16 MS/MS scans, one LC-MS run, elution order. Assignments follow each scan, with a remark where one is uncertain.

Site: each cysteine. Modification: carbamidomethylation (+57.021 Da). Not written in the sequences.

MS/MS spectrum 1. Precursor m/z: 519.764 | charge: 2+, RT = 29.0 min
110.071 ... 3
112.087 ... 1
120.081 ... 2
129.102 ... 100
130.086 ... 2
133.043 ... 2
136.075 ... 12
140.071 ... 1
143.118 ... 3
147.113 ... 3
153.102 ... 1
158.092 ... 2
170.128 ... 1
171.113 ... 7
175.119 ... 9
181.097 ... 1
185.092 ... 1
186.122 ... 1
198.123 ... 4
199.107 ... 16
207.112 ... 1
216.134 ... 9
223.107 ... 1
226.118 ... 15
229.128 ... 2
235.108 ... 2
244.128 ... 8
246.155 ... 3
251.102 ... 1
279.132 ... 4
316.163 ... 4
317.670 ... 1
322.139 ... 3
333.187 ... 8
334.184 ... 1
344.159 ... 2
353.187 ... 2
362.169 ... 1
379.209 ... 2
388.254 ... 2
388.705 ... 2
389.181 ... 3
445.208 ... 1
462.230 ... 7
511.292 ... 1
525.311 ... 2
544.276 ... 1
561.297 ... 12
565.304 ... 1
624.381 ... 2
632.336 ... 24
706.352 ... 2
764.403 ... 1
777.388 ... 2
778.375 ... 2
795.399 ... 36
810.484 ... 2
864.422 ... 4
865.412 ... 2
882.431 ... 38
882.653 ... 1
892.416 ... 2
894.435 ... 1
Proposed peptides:
1) KDFSGTLDR: 0.45
2) another sequence or form: 0.55
Fragment annotation:
112.09 → imm. R-NH3
120.08 → imm. F
158.09 → y1-NH3+
175.12 → y1+
216.13 → a2+
226.12 → b2-H2O+
244.13 → b2+
544.28 → y5-NH3+
561.30 → y5+
777.39 → y7-H2O+
778.38 → y7-NH3+
795.40 → y7+
892.42 → y8-H2O+

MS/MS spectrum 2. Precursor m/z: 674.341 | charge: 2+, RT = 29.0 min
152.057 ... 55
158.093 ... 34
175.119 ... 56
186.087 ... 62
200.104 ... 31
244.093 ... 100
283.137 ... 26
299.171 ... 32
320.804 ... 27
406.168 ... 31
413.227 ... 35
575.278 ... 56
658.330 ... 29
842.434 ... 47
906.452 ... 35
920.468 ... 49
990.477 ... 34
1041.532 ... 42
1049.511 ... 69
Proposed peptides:
1) NALEEAGHIHTR: 0.90
Fragment annotation:
158.09 → a2+
175.12 → y1+
186.09 → b2+
299.17 → b3+
413.23 → y3+
920.47 → y8+
1049.51 → y9+

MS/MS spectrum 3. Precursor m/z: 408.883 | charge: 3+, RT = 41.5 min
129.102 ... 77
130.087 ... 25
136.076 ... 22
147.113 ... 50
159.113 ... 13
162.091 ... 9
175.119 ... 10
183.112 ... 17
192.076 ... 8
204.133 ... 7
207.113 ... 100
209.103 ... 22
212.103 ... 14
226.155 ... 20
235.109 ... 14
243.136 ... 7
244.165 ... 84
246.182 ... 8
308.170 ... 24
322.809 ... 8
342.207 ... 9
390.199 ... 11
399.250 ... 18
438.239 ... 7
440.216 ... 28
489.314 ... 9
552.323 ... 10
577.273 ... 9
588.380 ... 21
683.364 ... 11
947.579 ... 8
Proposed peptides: not identified

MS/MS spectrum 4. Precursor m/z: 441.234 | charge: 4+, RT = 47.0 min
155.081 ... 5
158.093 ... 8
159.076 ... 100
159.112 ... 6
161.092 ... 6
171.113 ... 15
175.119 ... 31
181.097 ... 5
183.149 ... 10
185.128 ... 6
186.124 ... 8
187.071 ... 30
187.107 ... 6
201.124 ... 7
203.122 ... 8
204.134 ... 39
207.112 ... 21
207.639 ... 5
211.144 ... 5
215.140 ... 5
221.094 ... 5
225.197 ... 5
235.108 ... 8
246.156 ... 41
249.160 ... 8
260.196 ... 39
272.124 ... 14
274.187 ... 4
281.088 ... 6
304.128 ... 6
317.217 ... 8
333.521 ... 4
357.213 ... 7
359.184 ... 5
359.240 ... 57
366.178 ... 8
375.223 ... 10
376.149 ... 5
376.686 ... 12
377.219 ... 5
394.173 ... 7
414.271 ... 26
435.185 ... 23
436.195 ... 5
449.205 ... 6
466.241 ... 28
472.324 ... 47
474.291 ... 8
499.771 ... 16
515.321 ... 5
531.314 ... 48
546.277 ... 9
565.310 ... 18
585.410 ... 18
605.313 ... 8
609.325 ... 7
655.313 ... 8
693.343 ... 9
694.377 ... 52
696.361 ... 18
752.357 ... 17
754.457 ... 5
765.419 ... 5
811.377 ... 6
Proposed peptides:
1) VAAYMHKNAFNTPIGK: 0.70
2) another sequence or form: 0.30
Fragment annotation:
159.11 → y3++
171.11 → b2+
186.12 → y2-H2O+
187.11 → y2-NH3+
204.13 → y2+
207.64 → y4++
249.16 → y5-H2O++
317.22 → y3+
414.27 → y4+
515.32 → y5+

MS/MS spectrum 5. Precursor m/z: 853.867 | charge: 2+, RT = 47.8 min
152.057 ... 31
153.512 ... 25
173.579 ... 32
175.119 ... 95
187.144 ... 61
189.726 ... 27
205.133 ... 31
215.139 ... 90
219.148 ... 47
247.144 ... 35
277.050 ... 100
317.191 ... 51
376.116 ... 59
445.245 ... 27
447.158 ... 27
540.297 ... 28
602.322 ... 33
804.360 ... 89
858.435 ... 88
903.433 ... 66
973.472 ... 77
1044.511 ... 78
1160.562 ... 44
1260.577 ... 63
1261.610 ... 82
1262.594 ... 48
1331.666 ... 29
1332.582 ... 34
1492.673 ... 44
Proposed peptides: unassigned

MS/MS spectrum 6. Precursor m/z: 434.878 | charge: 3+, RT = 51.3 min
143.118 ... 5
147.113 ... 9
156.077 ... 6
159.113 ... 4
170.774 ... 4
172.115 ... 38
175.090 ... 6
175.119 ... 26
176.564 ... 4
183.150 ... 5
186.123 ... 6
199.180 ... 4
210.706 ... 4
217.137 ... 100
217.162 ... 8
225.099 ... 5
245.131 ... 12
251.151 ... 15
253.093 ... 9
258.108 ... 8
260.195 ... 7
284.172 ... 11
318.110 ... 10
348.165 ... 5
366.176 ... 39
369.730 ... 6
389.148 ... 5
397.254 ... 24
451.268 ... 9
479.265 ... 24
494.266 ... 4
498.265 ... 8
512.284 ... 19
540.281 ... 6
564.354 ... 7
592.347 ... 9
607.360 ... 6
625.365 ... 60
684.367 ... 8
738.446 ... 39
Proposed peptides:
1) MADAMVSVVDHK: 0.80
2) another sequence or form: 0.20
Fragment annotation:
147.11 → y1+
175.09 → a2+
284.17 → y2+
318.11 → b3+
389.15 → b4+
498.27 → y4+
684.37 → y6+

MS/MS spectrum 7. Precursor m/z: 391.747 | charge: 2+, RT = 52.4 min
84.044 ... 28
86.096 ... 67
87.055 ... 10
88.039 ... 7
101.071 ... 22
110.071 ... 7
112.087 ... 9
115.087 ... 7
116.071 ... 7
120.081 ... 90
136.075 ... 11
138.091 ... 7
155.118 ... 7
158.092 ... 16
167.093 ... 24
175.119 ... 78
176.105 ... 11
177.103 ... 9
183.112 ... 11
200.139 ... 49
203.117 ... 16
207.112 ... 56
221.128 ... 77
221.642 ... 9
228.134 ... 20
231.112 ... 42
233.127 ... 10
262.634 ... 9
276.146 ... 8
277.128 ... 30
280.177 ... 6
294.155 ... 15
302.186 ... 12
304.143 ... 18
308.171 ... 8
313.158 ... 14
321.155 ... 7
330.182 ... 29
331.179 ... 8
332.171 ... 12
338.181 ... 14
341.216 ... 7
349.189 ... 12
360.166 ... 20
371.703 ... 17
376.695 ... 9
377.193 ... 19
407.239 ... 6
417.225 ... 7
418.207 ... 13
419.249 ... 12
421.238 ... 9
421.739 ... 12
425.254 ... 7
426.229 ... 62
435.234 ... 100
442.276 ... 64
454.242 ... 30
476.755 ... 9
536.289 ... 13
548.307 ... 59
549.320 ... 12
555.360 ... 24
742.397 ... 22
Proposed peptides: no peptide assigned

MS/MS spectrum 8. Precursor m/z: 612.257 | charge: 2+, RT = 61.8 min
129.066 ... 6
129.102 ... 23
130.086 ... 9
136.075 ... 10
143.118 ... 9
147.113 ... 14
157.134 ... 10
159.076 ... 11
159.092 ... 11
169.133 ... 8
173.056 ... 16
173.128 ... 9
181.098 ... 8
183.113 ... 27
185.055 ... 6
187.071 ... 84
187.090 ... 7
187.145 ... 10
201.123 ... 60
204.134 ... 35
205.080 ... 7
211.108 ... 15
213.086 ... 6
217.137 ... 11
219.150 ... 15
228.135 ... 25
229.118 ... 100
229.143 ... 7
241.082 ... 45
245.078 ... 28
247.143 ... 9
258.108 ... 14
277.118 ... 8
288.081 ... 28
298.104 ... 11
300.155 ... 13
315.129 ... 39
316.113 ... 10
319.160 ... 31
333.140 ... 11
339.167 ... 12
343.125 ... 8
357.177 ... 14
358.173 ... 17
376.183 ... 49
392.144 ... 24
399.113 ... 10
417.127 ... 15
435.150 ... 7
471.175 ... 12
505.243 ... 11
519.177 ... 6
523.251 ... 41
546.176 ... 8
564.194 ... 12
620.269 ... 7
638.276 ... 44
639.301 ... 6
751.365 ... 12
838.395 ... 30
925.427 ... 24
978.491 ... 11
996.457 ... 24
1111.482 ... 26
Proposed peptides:
1) GDDEFVEVQEG: 0.90
Fragment annotation:
173.06 → b2+
187.07 → y2-H2O+
205.08 → y2+
288.08 → b3+
315.13 → y3-H2O+
316.11 → y3-NH3+
333.14 → y3+
399.11 → b4-H2O+
417.13 → b4+
546.18 → b5-H2O+
564.19 → b5+

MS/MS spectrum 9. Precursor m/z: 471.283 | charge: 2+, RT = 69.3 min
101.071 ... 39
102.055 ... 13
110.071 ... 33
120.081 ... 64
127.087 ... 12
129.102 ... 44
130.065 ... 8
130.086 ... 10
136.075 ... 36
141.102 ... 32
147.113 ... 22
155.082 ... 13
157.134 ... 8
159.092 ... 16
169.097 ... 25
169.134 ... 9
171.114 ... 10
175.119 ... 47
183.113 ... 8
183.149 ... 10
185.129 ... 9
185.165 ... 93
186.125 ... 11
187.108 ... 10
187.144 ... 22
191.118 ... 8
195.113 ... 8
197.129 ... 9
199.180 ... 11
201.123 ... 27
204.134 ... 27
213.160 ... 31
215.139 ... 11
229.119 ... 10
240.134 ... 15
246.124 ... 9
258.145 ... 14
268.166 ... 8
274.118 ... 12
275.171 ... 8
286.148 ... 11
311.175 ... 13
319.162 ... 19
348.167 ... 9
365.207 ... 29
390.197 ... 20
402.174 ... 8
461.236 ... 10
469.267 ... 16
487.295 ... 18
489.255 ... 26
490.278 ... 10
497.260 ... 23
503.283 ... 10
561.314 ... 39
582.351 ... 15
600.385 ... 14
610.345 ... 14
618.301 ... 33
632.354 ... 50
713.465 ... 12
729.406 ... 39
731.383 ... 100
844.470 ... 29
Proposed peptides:
1) LVPAAALMR: 0.85
2) another sequence or form: 0.15
Fragment annotation:
175.12 → y1+
185.17 → a2+
213.16 → b2+
240.13 → internal PAA
268.17 → internal VPA
365.21 → y7++
490.28 → y4+
561.31 → y5+
632.35 → y6+
729.41 → y7+

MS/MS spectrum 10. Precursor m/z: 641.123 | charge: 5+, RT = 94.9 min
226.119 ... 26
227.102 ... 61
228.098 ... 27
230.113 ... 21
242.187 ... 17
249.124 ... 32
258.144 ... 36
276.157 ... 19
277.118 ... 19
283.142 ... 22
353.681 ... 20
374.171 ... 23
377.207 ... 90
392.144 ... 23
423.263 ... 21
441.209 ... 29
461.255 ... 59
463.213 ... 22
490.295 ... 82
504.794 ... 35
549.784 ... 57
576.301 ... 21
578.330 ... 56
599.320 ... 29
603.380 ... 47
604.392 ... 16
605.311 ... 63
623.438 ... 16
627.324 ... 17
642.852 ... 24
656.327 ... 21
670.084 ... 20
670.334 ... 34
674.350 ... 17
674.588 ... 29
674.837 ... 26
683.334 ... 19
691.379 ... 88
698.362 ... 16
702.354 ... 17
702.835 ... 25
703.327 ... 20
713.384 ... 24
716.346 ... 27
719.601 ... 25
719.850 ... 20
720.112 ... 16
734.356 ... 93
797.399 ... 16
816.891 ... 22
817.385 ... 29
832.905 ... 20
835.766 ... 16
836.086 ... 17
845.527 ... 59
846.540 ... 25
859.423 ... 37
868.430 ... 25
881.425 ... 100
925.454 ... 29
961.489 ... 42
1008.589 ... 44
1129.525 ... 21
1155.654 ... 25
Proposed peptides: unassigned

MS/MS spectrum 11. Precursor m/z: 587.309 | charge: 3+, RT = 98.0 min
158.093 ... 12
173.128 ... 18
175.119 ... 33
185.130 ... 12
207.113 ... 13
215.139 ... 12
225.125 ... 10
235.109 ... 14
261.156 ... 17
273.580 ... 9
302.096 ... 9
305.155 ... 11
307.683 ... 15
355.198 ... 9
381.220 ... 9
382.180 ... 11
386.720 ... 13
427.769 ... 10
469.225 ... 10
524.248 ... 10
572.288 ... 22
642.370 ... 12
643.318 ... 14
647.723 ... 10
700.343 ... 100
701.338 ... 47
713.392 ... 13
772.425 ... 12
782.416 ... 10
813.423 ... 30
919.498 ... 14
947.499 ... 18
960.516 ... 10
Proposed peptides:
1) RKDELASFLGASYFR: 0.90
Fragment annotation:
158.09 → y1-NH3+
175.12 → y1+
185.13 → internal LA
207.11 → internal SF-CO
235.11 → internal SF
305.16 → y2-NH3+
572.29 → y4+
643.32 → y5+
700.34 → y6+
713.39 → b6+
782.42 → b7-H2O+
813.42 → y7+
919.50 → a8+
947.50 → b8+

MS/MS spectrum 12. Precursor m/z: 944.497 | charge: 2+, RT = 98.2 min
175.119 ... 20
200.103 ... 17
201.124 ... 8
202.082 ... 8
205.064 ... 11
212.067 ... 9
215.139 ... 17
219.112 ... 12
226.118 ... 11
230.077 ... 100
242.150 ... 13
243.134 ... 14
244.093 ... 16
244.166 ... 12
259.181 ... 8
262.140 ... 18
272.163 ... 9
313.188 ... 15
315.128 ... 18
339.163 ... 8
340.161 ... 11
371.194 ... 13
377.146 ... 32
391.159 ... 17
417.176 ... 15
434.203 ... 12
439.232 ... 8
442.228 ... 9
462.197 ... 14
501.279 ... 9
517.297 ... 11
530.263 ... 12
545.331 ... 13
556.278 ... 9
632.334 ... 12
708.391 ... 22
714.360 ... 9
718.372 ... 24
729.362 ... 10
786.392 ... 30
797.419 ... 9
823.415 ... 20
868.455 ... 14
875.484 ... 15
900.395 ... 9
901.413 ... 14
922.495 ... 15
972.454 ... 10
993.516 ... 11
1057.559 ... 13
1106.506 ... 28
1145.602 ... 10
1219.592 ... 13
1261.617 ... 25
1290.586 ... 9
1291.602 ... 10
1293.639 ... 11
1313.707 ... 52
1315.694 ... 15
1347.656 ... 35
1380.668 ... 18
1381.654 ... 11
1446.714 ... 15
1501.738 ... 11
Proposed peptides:
1) FAGDALPAGNVSTAVALADK: 0.90
Fragment annotation:
219.11 → b2+
262.14 → y2+
391.16 → b4+
434.20 → a5+
462.20 → b5+
517.30 → y5+
875.48 → y9+
1145.60 → y12+
1313.71 → y14+
Looks chimeric with: DNFMSGDQAVDYGLIDK [z=2] - b2+ 230.08, b3+ 377.15, y5+ 545.33, y6+ 708.39, y7+ 823.42, y9+ 993.52, y13+ 1380.67

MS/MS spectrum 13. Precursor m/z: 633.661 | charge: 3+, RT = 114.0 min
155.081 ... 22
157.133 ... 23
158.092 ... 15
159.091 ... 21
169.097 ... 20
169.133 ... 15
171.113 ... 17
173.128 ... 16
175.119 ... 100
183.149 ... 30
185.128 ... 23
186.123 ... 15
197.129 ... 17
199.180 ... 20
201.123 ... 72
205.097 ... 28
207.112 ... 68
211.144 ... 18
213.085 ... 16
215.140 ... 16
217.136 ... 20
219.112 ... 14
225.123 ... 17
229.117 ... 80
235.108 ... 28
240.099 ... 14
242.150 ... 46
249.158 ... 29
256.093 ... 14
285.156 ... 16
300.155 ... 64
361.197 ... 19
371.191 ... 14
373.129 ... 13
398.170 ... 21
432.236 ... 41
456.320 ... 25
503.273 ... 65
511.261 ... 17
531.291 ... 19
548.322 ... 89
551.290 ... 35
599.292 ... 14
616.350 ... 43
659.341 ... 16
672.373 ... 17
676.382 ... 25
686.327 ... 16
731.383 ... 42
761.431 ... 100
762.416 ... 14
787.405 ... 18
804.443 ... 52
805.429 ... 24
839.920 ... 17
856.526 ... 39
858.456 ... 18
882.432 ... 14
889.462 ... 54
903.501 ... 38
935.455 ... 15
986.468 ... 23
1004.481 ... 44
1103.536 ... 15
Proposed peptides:
1) SFYLAGEDIVQQPLYR: 0.99
Fragment annotation:
158.09 → y1-NH3+
175.12 → y1+
207.11 → a2+
235.11 → b2+
242.15 → internal LAG
371.19 → internal LAGE
398.17 → b3+
511.26 → b4+
531.29 → y4-NH3+
548.32 → y4+
659.34 → y11++
676.38 → y5+
787.41 → y6-NH3+
804.44 → y6+
903.50 → y7+

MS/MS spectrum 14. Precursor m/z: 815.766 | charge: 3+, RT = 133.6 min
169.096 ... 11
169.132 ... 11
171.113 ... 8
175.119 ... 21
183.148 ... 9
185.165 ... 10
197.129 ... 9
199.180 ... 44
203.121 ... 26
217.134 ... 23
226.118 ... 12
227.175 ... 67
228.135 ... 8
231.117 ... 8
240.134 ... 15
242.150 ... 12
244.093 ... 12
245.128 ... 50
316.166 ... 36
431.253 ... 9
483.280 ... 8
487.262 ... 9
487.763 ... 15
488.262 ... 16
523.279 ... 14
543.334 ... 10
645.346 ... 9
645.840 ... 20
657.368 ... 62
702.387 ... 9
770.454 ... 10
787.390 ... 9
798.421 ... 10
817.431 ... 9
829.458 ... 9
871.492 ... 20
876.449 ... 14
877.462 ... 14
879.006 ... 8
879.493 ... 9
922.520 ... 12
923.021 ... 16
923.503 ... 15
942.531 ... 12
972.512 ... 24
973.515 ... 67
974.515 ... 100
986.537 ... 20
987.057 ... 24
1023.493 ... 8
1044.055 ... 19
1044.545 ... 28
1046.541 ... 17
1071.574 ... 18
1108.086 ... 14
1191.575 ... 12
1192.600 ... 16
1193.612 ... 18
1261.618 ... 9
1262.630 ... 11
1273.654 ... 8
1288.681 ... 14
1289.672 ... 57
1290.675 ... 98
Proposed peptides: unassigned

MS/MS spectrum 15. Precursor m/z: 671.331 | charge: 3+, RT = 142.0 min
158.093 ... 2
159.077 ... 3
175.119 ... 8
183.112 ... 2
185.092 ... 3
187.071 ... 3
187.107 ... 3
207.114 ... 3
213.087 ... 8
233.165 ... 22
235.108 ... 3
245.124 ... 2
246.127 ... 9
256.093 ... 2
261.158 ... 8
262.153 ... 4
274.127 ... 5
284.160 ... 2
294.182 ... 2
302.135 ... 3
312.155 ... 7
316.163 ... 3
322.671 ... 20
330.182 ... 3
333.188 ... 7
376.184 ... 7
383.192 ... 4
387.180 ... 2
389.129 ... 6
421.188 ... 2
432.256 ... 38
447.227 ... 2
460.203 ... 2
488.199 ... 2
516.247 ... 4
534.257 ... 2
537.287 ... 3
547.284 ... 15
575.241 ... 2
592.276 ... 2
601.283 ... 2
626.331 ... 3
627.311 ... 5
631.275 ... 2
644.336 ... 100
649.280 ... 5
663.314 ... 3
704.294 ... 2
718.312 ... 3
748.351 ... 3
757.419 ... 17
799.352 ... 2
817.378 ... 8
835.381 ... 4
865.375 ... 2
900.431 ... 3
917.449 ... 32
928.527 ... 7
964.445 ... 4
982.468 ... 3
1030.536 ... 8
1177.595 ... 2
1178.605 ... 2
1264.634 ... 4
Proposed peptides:
1) FLNASDVSFLCLPDVASR picked at isotope +1: 0.90
Fragment annotation:
158.09 → y1-NH3+
159.08 → internal AS
175.12 → y1+
185.09 → internal PD-CO
187.11 → internal VS
207.11 → internal SF-CO
213.09 → internal PD
233.17 → a2+
235.11 → internal SF
245.12 → y2-NH3+
261.16 → b2+
262.15 → y2+
302.14 → internal SDV
312.16 → internal PDV
316.16 → y3-NH3+
322.67 → y6++
333.19 → y3+
383.19 → internal PDVA
421.19 → internal FLC
432.26 → y4+
516.25 → b5-NH3+
547.28 → y5+
626.33 → y6-H2O+
627.31 → y6-NH3+
631.28 → b6-NH3+
644.34 → y6+
757.42 → y7+
817.38 → b8-NH3+
900.43 → y8-NH3+
917.45 → y8+
964.45 → b9-NH3+
1030.54 → y9+
1177.60 → y10+
1178.61 → y10+ isotope
1264.63 → y11+

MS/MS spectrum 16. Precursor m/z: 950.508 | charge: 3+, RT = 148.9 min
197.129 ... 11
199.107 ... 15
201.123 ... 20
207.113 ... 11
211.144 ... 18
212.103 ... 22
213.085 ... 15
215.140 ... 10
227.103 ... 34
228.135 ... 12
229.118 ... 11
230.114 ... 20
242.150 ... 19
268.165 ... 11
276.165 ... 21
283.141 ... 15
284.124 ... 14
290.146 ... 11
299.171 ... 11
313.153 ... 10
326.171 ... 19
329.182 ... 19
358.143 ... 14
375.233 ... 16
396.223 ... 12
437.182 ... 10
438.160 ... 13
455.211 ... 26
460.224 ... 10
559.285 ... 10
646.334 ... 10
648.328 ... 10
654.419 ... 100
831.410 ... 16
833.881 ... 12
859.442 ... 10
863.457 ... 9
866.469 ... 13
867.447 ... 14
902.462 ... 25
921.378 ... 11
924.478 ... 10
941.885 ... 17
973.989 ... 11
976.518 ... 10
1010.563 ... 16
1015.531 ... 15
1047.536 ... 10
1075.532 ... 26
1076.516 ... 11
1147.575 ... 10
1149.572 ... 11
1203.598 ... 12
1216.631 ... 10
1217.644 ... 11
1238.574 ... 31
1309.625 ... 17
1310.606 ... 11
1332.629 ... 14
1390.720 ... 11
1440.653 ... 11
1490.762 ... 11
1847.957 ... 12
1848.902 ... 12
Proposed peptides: no peptide assigned

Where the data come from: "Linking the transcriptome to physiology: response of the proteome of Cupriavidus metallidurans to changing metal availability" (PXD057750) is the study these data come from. The sample material stems from Cupriavidus metallidurans CH34. Sample details: medium: Tris-buffered mineral salt medium with sodium gluconate. Digestion enzyme: trypsin. Precursors were fragmented using HCD; instrument: Orbitrap Exploris 480.